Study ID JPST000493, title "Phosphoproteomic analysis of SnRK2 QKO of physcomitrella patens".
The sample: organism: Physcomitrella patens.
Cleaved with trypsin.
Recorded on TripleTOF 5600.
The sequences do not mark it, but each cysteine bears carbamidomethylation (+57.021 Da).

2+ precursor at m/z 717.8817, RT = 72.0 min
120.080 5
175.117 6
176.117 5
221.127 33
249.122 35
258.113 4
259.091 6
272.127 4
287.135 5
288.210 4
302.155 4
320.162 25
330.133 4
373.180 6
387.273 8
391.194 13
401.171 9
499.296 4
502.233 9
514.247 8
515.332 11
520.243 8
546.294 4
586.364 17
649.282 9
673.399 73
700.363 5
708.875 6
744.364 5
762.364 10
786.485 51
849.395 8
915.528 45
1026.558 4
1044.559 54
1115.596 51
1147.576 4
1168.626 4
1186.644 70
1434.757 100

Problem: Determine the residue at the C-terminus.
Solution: Arginine, written R.

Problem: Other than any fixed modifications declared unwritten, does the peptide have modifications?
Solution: No, none.

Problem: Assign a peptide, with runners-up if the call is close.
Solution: TFAAEEISAQVLR, probability 0.99

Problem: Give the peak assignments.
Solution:
- imm F, 120.080
- y1, 175.117
- a2, 221.127
- b2, 249.122
- internal EE, 259.091
- internal SAQ, 287.135
- b3-18, 302.155
- b3, 320.162
- b4-18, 373.180
- y3, 387.273
- b4, 391.194
- b5-18, 502.233
- y4, 515.332
- b5, 520.243
- y5, 586.364
- b6, 649.282
- y6, 673.399
- precursor-18^2, 708.875
- b7-18, 744.364
- b7, 762.364
- y7, 786.485
- b8, 849.395
- y8, 915.528
- y9-18, 1026.558
- y9, 1044.559
- y10, 1115.596
- b11, 1147.576
- y11-18, 1168.626
- y11, 1186.644
- precursor, 1434.757

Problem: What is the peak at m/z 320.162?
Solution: Ion b3 is the peak at m/z 320.162: the first 3 residues (TFA), charge 1+.